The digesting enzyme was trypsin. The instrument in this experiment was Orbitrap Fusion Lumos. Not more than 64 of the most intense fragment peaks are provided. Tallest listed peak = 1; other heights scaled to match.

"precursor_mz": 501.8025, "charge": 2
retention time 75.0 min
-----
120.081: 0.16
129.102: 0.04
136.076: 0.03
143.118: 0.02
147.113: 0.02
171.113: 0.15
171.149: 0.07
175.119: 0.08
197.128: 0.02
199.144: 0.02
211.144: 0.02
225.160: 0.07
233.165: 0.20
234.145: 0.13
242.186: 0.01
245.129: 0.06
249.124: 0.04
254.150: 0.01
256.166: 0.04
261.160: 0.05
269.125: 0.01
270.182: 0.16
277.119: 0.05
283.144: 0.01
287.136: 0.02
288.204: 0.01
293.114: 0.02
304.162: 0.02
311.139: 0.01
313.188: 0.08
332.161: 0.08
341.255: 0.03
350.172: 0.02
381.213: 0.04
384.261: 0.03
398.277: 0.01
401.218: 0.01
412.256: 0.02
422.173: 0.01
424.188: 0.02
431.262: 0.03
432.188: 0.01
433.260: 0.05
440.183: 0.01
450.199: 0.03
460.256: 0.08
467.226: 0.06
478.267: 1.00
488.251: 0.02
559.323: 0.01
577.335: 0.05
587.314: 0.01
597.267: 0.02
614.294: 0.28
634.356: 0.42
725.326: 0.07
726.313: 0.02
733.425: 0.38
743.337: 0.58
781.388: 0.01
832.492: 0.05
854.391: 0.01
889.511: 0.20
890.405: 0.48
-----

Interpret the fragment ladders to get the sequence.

The precursor m/z of 501.8025 at charge 2+ translates to a neutral mass of 1001.590 Da.

From the C-terminus, the y series, with water plus one proton (19.018) as its origin:
y1 147.113: +128.095 = K
y2 234.145: +87.032 = S
y3 381.213: +147.068 = F
y4 478.267: +97.054 = P
y5 577.335: +99.068 = V
y6 634.356: +57.021 = G
y7 733.425: +99.069 = V
y8 832.492: +99.067 = V
y9 889.511: +57.019 = G
Whole peptide (MH+) minus the last y ion: 113.09 = L/I

Reading the b ions from the N-terminus, with a proton (1.007) as the start:
b2 171.113: +170.106 = a gap that fits A + V, or G + L/I (order open)
b3 270.182: +99.069 = V

The peptide in the match is IGVVGVPFSK, at 1001.591 Da by calculation. Caveat: nothing in these steps tells L from I.

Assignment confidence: high
Peak annotations: 120.081 [imm(F)]; 129.102 [y1-H2O]; 143.118 [a2]; 147.113 [y1]; 171.113 [b2]; 171.149 [internal-VV-CO]; 197.128 [internal-VP]; 199.144 [internal-VV]; 234.145 [y2]; 242.186 [a3]; 245.129 [internal-PF]; 254.150 [internal-GVP]; 256.166 [internal-GVV]; 270.182 [b3]; 313.188 [internal-GVVG]; 332.161 [internal-PFS]; 381.213 [y3]; 401.218 [internal-GVPF]; 460.256 [y4-H2O]; 478.267 [y4]; 559.323 [y5-H2O]; 577.335 [y5]; 634.356 [y6]; 733.425 [y7]; 832.492 [y8]; 889.511 [y9]
Probably mixed in: IFEFYER/2 at m/z 502.25, with 175.119 [y1]; 261.160 [b2]; 304.162 [y2]; 467.226 [y3]; 614.294 [y4]; 743.337 [y5]; 890.405 [y6]